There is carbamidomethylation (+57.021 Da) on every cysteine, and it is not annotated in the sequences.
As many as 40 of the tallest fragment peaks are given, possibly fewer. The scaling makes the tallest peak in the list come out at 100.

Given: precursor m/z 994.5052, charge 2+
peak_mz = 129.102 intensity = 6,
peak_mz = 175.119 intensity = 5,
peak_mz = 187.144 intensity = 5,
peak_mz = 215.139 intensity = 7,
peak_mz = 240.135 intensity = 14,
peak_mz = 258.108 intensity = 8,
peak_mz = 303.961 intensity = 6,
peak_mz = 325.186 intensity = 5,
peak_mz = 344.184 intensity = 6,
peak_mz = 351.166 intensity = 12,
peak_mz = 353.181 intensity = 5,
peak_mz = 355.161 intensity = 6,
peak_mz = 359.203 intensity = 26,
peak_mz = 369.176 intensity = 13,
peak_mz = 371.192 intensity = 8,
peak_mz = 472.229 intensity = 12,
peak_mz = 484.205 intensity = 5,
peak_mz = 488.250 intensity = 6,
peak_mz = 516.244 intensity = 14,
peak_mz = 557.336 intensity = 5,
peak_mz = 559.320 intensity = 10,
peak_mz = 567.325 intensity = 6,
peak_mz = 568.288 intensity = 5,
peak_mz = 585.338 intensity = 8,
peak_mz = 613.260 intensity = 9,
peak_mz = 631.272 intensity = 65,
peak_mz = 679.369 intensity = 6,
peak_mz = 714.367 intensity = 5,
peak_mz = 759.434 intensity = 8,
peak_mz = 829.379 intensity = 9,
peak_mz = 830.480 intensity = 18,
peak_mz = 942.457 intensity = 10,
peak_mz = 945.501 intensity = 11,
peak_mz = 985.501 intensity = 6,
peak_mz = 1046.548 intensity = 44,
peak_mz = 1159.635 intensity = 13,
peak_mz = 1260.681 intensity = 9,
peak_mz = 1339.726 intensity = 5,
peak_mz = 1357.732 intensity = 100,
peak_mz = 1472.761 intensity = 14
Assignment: (pyro)-QKEFDPTITDASLSLPSR
Match confidence: 99%
Elemental formula: C87H138N22O31
Error: +3.0 ppm
Matched intensity: 82%
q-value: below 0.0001
Source protein: Caldesmon (CALD1, Q05682)
Location: 118-135
Organism: Homo sapiens
Order taken from the database: Q1-K2, S12-L13, S14-L15, P16-S17
Peak labels: y(1) = 175.119 | y(3) = 359.203 | y(5) = 559.320 | y(7) = 759.434 | y(8) = 830.480 | y(9) = 945.501 | y(10) = 1046.548 | y(11) = 1159.635 | y(12) = 1260.681 | y(13) = 1357.732 | y(13)^2+ = 679.369 | y(14) = 1472.761 | b(2) = 240.135 | b(3) = 369.176 | b(4) = 516.244 | b(5) = 631.272 | b(7) = 829.379 | b(8) = 942.457 | y(13)-18 = 1339.726 | b(3)-18 = 351.166 | b(5)-18 = 613.260 | a(4) = 488.250 | precursor-18^2+ = 985.501 | int. TI-28 = 187.144 | int. TI = 215.139

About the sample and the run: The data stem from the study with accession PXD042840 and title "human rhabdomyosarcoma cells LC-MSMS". Sampled organism(s): Homo sapiens. Sample conditions: run type: blank. Protein cleavage by trypsin. Data were collected with HCD fragmentation on Q Exactive HF.